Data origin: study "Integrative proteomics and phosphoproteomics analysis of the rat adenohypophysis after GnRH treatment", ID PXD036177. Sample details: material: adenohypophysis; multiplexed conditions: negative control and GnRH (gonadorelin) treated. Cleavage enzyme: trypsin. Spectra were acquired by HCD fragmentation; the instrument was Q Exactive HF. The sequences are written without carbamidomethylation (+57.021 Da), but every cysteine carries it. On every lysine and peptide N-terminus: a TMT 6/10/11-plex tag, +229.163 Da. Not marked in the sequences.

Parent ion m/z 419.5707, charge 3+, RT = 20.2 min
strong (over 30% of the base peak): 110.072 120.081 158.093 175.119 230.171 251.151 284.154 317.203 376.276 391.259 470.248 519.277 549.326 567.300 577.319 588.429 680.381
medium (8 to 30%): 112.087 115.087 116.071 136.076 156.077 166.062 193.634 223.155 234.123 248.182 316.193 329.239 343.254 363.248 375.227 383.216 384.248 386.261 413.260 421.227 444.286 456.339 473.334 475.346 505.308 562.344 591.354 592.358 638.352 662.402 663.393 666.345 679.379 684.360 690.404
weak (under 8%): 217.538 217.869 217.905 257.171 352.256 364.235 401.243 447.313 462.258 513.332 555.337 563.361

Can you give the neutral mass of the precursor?
That works out to 1255.690 Da: (m/z − 1.00728) × 3.

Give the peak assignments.
* 175.119 = y1
* 383.216 = y3
* 470.248 = y4
* 567.300 = y5
* 284.154 = y5^2
* 680.381 = y6
* 317.203 = b1
* 577.319 = b3
* 690.404 = b4
* 158.093 = y1-NH3
* 386.261 = a2
* 549.326 = a3
* 110.072 = imm H
* 112.087 = imm R-NH3
* 136.076 = imm Y
* 230.171 = cleaved tag

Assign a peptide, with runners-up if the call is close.
* SPYLPSAHR, 99%

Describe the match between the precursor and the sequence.
The expected m/z is 419.5698, making the error +2.1 ppm.

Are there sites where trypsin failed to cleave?
Zero missed sites.

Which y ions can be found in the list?
y1, y3, y4, y5 and y6.